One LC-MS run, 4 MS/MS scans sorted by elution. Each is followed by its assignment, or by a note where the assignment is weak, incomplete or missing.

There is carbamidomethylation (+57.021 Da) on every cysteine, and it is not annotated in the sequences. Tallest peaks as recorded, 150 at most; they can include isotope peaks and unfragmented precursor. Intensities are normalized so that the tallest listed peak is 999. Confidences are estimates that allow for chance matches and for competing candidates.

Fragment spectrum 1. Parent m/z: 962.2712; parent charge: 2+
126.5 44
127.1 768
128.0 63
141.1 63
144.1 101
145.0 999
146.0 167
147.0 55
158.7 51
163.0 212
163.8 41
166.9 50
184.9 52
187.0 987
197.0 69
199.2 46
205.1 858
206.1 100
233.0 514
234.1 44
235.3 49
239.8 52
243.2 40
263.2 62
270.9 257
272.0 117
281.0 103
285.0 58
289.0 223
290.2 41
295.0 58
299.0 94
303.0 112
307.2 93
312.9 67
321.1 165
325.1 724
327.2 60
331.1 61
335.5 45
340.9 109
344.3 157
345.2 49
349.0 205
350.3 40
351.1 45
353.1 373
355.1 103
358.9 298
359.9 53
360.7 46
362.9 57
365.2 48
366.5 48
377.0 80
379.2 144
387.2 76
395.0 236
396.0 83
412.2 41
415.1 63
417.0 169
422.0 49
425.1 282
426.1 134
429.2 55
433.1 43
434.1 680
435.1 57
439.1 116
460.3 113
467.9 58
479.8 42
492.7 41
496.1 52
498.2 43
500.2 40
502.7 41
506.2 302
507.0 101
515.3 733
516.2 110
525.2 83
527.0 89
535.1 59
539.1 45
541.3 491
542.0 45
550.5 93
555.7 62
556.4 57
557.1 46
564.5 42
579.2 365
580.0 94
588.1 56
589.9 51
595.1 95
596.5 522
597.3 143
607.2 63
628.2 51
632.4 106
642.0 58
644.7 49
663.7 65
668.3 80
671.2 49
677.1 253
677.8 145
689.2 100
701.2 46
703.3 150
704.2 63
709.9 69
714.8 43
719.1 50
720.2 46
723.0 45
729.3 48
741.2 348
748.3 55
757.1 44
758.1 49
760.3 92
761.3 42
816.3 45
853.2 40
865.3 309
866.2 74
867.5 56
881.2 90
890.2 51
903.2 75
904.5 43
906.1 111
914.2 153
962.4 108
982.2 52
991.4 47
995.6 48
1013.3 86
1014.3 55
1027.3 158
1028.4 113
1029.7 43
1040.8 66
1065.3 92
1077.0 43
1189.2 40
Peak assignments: no ion series assigned
Proposed peptide: no peptide assigned

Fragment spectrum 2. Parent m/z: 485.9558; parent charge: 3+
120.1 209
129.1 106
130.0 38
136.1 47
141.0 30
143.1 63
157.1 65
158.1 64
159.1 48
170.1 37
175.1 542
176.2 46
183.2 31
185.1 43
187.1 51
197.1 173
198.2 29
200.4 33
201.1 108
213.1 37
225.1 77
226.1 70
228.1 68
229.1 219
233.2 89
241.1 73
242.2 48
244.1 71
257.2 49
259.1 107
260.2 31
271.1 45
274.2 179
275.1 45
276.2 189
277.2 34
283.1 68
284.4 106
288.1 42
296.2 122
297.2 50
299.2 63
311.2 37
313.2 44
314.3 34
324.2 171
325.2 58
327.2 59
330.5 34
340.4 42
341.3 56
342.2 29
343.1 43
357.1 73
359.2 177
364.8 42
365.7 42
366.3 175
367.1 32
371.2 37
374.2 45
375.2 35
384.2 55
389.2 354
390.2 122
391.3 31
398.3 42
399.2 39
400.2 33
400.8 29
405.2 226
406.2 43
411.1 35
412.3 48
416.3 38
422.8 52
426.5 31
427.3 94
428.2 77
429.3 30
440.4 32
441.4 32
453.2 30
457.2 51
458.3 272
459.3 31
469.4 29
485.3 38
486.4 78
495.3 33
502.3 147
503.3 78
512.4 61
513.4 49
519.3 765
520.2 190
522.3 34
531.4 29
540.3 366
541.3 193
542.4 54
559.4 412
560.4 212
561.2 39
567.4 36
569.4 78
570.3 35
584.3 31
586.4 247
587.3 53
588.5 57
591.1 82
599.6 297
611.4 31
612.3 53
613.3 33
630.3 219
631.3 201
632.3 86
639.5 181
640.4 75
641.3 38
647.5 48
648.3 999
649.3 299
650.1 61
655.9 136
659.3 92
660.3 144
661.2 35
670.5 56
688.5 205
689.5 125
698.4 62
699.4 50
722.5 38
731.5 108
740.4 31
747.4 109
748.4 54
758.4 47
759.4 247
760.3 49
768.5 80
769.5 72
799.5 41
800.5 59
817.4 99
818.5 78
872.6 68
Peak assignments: 175.1 y1; 259.1 y2-17; 276.2 y2; 296.2 b3-17; 313.2 b3; 389.2 y3; 390.2 y3 13C; 427.3 b5; 502.3 y4; 540.3 b6; 559.4 y5; 591.1 b12(2+); 639.5 b7; 640.4 b7 13C; 688.5 y6; 768.5 b8; 817.4 y7
Proposed peptide: KAIGGLVEEGLLTR - near certain

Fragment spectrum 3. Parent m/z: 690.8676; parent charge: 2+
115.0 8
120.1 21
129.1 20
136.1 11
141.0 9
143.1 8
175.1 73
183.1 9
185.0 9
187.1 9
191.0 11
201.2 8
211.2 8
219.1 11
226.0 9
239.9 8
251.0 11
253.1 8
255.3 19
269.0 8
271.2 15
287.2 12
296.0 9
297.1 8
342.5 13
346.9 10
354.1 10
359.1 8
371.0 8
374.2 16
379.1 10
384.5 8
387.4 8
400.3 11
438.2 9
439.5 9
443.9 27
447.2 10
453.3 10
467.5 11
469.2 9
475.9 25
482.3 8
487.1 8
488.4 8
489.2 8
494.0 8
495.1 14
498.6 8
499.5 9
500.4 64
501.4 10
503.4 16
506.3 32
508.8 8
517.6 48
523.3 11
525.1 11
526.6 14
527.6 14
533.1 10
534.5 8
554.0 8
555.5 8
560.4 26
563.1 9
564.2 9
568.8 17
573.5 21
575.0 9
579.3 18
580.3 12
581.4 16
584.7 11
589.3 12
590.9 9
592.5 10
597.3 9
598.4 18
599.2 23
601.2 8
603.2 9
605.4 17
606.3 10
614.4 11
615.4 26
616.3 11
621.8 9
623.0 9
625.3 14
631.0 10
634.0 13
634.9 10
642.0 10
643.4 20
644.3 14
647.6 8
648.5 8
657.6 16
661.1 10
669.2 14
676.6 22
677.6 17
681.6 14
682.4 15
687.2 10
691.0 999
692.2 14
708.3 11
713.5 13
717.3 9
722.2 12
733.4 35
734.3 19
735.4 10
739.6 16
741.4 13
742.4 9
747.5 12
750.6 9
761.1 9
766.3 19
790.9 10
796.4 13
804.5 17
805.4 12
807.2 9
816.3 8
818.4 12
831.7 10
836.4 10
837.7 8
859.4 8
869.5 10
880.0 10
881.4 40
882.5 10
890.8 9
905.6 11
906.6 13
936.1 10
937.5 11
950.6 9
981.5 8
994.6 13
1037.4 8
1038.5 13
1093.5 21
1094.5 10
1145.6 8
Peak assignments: 120.1 immonium F; 175.1 y1; 191.0 a2; 201.2 b2-18; 219.1 b2; 271.2 y2-17; 443.9 y7(2+); 500.4 y4; 501.4 y4 13C; 615.4 y5; 616.3 y5 13C; 766.3 b6; 881.4 b7; 882.5 b7 13C; 1093.5 b9; 1094.5 b9 13C
Proposed peptide: AFFERDDIVLR - very likely

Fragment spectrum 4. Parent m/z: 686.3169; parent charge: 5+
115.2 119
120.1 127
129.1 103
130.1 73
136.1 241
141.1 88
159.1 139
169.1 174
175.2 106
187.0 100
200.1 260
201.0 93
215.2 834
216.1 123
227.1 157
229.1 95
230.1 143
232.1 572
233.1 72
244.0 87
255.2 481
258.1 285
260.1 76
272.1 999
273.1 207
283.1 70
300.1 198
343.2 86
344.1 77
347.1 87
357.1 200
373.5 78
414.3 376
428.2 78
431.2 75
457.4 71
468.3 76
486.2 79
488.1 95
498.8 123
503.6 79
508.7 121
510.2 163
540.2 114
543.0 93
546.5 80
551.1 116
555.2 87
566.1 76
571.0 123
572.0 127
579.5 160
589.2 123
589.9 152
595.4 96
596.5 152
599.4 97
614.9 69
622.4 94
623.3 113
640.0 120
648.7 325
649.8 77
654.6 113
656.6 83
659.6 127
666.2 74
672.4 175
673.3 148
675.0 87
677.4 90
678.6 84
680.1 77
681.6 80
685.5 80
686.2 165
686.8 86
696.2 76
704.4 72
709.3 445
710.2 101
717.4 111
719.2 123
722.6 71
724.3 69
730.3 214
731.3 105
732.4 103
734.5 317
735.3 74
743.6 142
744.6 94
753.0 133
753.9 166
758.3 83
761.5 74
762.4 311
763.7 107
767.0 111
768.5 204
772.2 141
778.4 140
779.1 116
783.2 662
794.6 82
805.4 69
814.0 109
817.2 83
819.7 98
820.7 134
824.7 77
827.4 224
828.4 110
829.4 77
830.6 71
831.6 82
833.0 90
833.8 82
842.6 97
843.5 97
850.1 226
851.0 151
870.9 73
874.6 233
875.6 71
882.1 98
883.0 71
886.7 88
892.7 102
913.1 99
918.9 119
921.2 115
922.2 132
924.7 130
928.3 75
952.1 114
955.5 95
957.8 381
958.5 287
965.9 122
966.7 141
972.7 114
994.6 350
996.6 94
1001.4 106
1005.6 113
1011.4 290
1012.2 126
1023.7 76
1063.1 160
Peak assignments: no ion series assigned
Proposed peptide: unknown

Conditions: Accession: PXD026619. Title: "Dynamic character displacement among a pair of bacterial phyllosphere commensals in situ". The study's record names Rhizobium sp. Leaf68 and Sphingomonas sp. Leaf257. Protease: trypsin. Acquisition: HCD on Orbitrap Fusion. Fragment m/z values are accurate only to about 0.5.